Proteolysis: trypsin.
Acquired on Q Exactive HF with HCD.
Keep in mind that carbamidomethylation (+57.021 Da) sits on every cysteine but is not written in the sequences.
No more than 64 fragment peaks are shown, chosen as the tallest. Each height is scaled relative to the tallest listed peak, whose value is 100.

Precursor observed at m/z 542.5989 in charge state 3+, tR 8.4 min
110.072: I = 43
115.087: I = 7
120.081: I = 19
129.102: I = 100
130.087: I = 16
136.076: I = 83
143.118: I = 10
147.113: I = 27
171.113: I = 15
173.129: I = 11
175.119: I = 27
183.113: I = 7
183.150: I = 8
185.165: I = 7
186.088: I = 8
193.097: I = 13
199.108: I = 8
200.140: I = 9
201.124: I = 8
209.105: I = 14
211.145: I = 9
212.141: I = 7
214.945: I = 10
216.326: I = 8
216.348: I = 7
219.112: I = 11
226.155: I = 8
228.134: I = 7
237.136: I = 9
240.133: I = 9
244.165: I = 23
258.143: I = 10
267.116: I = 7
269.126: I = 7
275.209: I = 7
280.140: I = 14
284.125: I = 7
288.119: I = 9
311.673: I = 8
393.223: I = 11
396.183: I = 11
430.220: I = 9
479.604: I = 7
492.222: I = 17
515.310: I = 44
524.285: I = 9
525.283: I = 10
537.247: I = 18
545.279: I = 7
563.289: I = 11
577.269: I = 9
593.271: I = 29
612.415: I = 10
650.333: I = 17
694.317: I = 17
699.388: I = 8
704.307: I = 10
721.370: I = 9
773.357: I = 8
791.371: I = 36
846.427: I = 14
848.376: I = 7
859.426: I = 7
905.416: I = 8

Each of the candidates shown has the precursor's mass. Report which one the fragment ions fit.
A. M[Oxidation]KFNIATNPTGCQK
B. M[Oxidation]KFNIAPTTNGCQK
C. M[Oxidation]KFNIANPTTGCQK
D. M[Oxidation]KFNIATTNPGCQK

Selected: C, M[Oxidation]KFNIANPTTGCQK. Counting the matched b and y ions gives 9 for A, 8 for B, 12 for C and 8 for D.

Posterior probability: 99%
Fragment annotation: imm F = 120.081, y1-H2O = 129.102, y1-NH3 = 130.087, y1 = 147.113, b2-CH4SO = 212.141, y2-NH3 = 258.143, b4++ = 269.126, y7++ = 396.183, y4 = 492.222, b4 = 537.247, y10++ = 545.279, y5 = 593.271, b5 = 650.333, y6 = 694.317, b6 = 721.370, y7-H2O = 773.357, y7 = 791.371, y8 = 905.416